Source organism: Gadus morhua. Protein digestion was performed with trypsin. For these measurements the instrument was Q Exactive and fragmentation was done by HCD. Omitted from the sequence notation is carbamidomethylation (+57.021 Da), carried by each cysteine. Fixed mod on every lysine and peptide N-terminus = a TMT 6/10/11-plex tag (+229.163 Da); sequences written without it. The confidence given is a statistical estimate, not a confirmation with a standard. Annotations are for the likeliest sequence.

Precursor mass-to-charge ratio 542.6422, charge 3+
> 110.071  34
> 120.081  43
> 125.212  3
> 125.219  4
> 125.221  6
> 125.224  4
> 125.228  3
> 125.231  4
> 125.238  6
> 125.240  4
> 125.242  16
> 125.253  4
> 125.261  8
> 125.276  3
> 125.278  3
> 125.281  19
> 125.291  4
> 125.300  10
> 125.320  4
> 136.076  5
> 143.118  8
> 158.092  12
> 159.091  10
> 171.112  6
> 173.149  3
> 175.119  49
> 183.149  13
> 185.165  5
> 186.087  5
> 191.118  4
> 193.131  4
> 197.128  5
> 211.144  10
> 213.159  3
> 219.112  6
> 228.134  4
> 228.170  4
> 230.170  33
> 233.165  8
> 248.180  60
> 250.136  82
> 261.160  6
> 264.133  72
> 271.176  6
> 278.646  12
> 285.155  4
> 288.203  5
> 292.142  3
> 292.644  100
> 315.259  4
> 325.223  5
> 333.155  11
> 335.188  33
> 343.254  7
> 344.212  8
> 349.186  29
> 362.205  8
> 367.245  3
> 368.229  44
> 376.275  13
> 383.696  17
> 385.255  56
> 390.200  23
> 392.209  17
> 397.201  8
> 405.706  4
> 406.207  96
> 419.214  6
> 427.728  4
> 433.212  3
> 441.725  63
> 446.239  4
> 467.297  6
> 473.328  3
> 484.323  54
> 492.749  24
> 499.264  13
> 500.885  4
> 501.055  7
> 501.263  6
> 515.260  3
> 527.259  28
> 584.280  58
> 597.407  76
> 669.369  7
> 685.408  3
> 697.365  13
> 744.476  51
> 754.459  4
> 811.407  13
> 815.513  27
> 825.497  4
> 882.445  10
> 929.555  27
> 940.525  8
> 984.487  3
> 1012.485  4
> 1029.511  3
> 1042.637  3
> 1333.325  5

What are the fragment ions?
y1 175.12, y2 288.20, y3 385.26, y3++ 193.13, y4 484.32, y5 597.41, y6 744.48, y7 815.51, y8 929.56, y9 1042.64, b1 390.20, b2 527.26, b2++ 264.13, b3 584.28, b3++ 292.64, b4 697.37, b4++ 349.19, b5 811.41, b5++ 406.21, b6 882.45, b6++ 441.73, b7 1029.51, b7++ 515.26, y1-NH3 158.09, y2-NH3 271.18, y3-H2O 367.25, y3-NH3 368.23, y4-NH3 467.30, b5-H2O++ 397.20, b6-NH3++ 433.21, b7-NH3 1012.49, a1 362.21, a2 499.26, a4 669.37, int. GL-CO 143.12, int. GL 171.11, int. PL-CO 183.15, int. IV-CO 185.17, int. NA 186.09, int. AF-CO 191.12, int. VP 197.13, int. PL 211.14, int. IV 213.16, int. AF 219.11, int. LN 228.13, int. FI-CO 233.17, int. FI 261.16, int. GLN 285.16, int. NAF 333.16, int. LNAF 446.24, immonium H 110.07, immonium F 120.08, tag ion 230.17

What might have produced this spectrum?
1. CHGLNAFIVPLR, 99%

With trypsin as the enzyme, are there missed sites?
Count: 0.